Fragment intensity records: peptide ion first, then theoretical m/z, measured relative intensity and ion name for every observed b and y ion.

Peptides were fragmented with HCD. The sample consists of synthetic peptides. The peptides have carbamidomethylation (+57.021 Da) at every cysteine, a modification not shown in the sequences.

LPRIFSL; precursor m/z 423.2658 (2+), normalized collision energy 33
132.102 (89) [y1]
211.144 (10) [b2]
219.134 (74) [y2]
240.668 (13) [b4^2]
314.202 (23) [b5^2]
357.719 (21) [b6^2]
366.724 (14) [y6^2]
367.245 (64) [b3]
480.329 (52) [b4]
627.398 (100) [b5]
635.388 (100) [y5]
714.430 (85) [b6]
732.440 (19) [y6]

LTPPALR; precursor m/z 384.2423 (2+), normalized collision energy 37
175.119 (25) [y1]
215.139 (6) [b2]
228.650 (24) [y4^2]
277.176 (15) [y5^2]
288.203 (5) [y2]
359.240 (14) [y3]
456.293 (100) [y4]
553.346 (51) [y5]
654.393 (2) [y6]

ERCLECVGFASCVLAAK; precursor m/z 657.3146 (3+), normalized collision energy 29
147.113 (43) [y1]
218.150 (15) [y2]
289.187 (24) [y3]
331.189 (5) [y6^2]
374.705 (7) [y7^2]
402.271 (18) [y4]
410.223 (7) [y8^2]
424.673 (20) [b6^2]
446.182 (6) [b3]
474.207 (9) [b7^2]
501.340 (11) [y5]
502.718 (17) [b8^2]
559.266 (15) [b4]
576.252 (11) [b9^2]
611.771 (6) [b10^2]
655.287 (5) [b11^2]
661.370 (26) [y6]
688.308 (41) [b5]
748.402 (100) [y7]
819.439 (88) [y8]
848.339 (57) [b6]
947.407 (36) [b7]
966.508 (34) [y9]
1004.429 (60) [b8]
1023.529 (96) [y10]
1122.598 (5) [y11]
1151.497 (11) [b9]

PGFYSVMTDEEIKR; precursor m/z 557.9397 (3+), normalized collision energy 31
155.081 (49) [b2]
175.119 (42) [y1]
208.653 (4) [y3^2]
273.174 (2) [y4^2]
302.150 (38) [b3]
303.214 (13) [y2]
337.695 (13) [y5^2]
395.209 (13) [y6^2]
416.298 (21) [y3]
445.733 (34) [y7^2]
465.213 (21) [b4]
511.253 (36) [y8^2]
545.341 (26) [y4]
552.245 (30) [b5]
560.787 (15) [y9^2]
604.303 (43) [y10^2]
651.314 (30) [b6]
674.383 (42) [y5]
685.835 (38) [y11^2]
759.369 (19) [y12^2]
782.354 (11) [b7]
787.880 (40) [y13^2]
789.410 (64) [y6]
890.458 (100) [y7]
998.429 (6) [b9]
1021.498 (60) [y8]
1120.567 (11) [y9]
1207.599 (13) [y10]

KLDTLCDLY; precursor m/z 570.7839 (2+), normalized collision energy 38
182.081 (89) [y1]
242.186 (5) [b2]
295.165 (7) [y2]
357.213 (23) [b3]
458.261 (24) [b4]
571.345 (32) [b5]
731.376 (12) [b6]
846.403 (100) [b7]
959.487 (7) [b8]

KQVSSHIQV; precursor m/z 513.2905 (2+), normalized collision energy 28
118.086 (2) [y1]
246.145 (37) [y2]
257.161 (7) [b2]
334.180 (20) [b6^2]
356.229 (8) [b3]
359.229 (9) [y3]
390.722 (20) [b7^2]
443.261 (2) [b4]
449.243 (2) [y8^2]
454.751 (100) [b8^2]
496.288 (12) [y4]
530.293 (3) [b5]
583.320 (4) [y5]
667.352 (43) [b6]
670.352 (21) [y6]
769.420 (41) [y7]
780.436 (71) [b7]
897.479 (29) [y8]

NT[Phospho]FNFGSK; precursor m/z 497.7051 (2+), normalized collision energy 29
147.113 (33) [y1]
234.145 (18) [y2]
291.166 (40) [y3]
296.064 (14) [b2]
350.177 (11) [y6^2]
438.235 (48) [y4]
552.278 (100) [y5]
699.346 (100) [y6]

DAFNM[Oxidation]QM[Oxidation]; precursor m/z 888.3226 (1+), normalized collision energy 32
166.053 (32) [y1]
187.071 (20) [b2]
294.112 (100) [y2]
334.140 (40) [b3]
441.147 (86) [y3]
448.183 (37) [b4]
555.190 (40) [y4]
595.218 (59) [b5]

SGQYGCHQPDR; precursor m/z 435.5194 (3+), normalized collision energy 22
145.061 (16) [b2]
175.119 (4) [y1]
273.119 (13) [b3]
326.662 (4) [y5^2]
387.199 (13) [y3]
406.677 (5) [y6^2]
435.188 (46) [y7^2]
436.183 (14) [b4]
508.206 (3) [b9^2]
515.257 (5) [y4]
516.719 (100) [y8^2]
580.749 (20) [y9^2]
609.259 (30) [y10^2]
652.316 (3) [y5]

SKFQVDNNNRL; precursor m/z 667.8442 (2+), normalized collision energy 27
216.134 (68) [b2]
288.203 (3) [y2]
363.203 (30) [b3]
402.246 (5) [y3]
486.746 (2) [y8^2]
491.261 (11) [b4]
516.289 (7) [y4]
560.281 (12) [y9^2]
590.330 (14) [b5]
602.297 (13) [b10^2]
624.328 (18) [y10^2]
630.332 (36) [y5]
705.357 (14) [b6]
745.359 (66) [y6]
819.400 (1) [b7]
844.427 (62) [y7]
972.486 (59) [y8]
1119.554 (100) [y9]